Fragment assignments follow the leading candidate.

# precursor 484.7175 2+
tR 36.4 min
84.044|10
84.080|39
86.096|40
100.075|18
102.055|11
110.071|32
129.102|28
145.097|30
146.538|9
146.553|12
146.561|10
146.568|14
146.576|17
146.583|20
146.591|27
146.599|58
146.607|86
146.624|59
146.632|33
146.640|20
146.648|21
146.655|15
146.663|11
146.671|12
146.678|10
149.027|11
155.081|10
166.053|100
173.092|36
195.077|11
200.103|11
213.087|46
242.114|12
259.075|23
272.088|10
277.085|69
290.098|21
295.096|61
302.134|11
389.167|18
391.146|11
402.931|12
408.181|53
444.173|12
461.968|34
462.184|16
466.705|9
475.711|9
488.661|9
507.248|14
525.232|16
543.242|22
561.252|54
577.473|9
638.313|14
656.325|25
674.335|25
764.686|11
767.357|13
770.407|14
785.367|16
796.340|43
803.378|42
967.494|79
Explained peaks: 166.053 [y1 +M(ox)], 295.096 [y2 +E], 408.181 [y3 +I], 507.248 [y4 +V], 796.340 [y7 +SSD], 173.092 [b2 +AT], 462.184 [b5 +SSD], 561.252 [b6 +V], 674.335 [b7 +I], 803.378 [b8 +E], 277.085 [y2-H2O], 155.081 [b2-H2O], 242.114 [b3-H2O], 444.173 [b5-H2O], 543.242 [b6-H2O], 656.325 [b7-H2O], 785.367 [b8-H2O], 145.097 [a2], 475.711 [prec-H2O++], 272.088 [internal-SSD-H2O], 290.098 [internal-SSD], 302.134 [internal-SDV], 389.167 [internal-SSDV], 391.146 [internal-TSSD], 84.044 [E-H2O immonium], 86.096 [L/I immonium], 102.055 [E immonium]
First choice: ATSSDVIEM(ox) [confident]
Mods: oxidation on M9; Elemental formula: C38H65N9O18S; Calculated monoisotopic mass: 967.4168 Da; Precursor mass error: +3.7 ppm; Matched intensity: 47%; Bond coverage: 5 of 8; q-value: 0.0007; From protein: Exosome RNA helicase MTR4 (MTREX, P42285); Residues: 864-872; Precursor neutral mass: 967.420 Da; Order not shown by the fragments: A1-T2, S3-D5

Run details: Sample source (organism): Homo sapiens. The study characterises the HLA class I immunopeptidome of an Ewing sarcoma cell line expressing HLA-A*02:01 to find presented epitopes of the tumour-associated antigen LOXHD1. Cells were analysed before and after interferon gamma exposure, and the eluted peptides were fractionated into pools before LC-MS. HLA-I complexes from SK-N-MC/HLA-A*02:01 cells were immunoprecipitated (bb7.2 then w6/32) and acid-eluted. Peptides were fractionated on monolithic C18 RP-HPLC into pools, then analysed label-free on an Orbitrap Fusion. Recorded for this sample: run type: fraction series; strain: SK-N-MC expressing HLA-A*02:01; material: cells; health: Ewing sarcoma; treatment: untreated; extract: HLA class I peptides (bb7.2 immunoprecipitation); fraction: 6. Keep in mind that nobody digested this sample with a protease before measuring it. MS used: Orbitrap Fusion.